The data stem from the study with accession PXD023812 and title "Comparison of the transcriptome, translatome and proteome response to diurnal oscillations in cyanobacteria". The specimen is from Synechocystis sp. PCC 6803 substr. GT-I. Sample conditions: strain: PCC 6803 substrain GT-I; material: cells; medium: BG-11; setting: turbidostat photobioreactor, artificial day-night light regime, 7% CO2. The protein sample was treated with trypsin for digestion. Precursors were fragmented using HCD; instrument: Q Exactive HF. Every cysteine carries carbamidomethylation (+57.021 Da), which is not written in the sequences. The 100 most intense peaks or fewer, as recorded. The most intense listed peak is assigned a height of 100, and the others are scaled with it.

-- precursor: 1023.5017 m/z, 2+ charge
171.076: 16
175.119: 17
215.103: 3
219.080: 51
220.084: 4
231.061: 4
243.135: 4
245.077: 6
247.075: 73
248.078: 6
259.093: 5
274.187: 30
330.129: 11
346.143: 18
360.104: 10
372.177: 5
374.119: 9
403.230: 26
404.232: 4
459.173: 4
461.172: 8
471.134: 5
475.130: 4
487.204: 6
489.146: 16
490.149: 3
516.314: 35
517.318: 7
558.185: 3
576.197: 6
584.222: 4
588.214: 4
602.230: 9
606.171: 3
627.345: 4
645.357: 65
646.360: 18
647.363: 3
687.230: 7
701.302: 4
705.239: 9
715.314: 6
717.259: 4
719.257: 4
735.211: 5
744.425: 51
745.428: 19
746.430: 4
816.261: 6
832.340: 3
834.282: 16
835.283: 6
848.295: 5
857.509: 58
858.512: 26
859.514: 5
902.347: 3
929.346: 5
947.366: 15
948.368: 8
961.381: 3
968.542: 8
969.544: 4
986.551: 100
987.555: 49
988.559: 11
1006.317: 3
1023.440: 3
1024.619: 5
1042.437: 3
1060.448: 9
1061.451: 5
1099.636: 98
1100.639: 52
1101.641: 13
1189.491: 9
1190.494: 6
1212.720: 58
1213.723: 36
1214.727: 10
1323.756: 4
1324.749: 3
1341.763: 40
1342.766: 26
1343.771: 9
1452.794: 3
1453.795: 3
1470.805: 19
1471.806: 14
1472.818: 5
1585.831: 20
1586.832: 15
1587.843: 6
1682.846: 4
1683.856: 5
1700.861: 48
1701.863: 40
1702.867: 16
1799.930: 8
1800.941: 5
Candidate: DMVDDEELLELVELEVR
Confidence: confident, 99%
Mods: none
Molecular formula: C87H144N20O34S
Precursor error: +0.7 ppm
Bonds covered: 15 of 16
Order not shown by the fragments: D1-M2
Assigned peaks: y1+ at 175.119; internal VD at 215.103; a2+ at 219.080; a2+ M+1 at 220.084; internal DD at 231.061; internal EL at 243.135; internal DE at 245.077; b2+ at 247.075; b2+ M+1 at 248.078; internal EE at 259.093; y2+ at 274.187; internal VDD at 330.129; b3+ at 346.143; internal DDE at 360.104; internal EEL at 372.177; internal DEE at 374.119; y3+ at 403.230; y3+ M+1 at 404.232; internal VDDE at 459.173; b4+ at 461.172; internal DEEL at 487.204; internal DDEE at 489.146; internal DDEE M+1 at 490.149; y4+ at 516.314; y4+ M+1 at 517.318; b5-H2O+ at 558.185; b5+ at 576.197; y5-H2O+ at 627.345; y5+ at 645.357; y5+ M+1 at 646.360; y5+ M+2 at 647.363; b6-H2O+ at 687.230; b6+ at 705.239; y6+ at 744.425; y6+ M+1 at 745.428; y6+ M+2 at 746.430; b7+ at 834.282; b7+ M+1 at 835.283; y7+ at 857.509; y7+ M+1 at 858.512; y7+ M+2 at 859.514; b8+ at 947.366; b8+ M+1 at 948.368; y8-H2O+ at 968.542; y8-H2O+ M+1 at 969.544; y8+ at 986.551; y8+ M+1 at 987.555; y8+ M+2 at 988.559; b9-H2O+ at 1042.437; b9+ at 1060.448; b9+ M+1 at 1061.451; y9+ at 1099.636; y9+ M+1 at 1100.639; y9+ M+2 at 1101.641; b10+ at 1189.491; b10+ M+1 at 1190.494; y10+ at 1212.720; y10+ M+1 at 1213.723; y10+ M+2 at 1214.727; y11-H2O+ at 1323.756; y11-H2O+ M+1 at 1324.749; y11+ at 1341.763; y11+ M+1 at 1342.766; y11+ M+2 at 1343.771; y12-H2O+ at 1452.794; y12-H2O+ M+1 at 1453.795; y12+ at 1470.805; y12+ M+1 at 1471.806; y12+ M+2 at 1472.818; y13+ at 1585.831; y13+ M+1 at 1586.832; y13+ M+2 at 1587.843; y14-H2O+ at 1682.846; y14-H2O+ M+1 at 1683.856; y14+ at 1700.861; y14+ M+1 at 1701.863; y14+ M+2 at 1702.867; y15+ at 1799.930; y15+ M+1 at 1800.941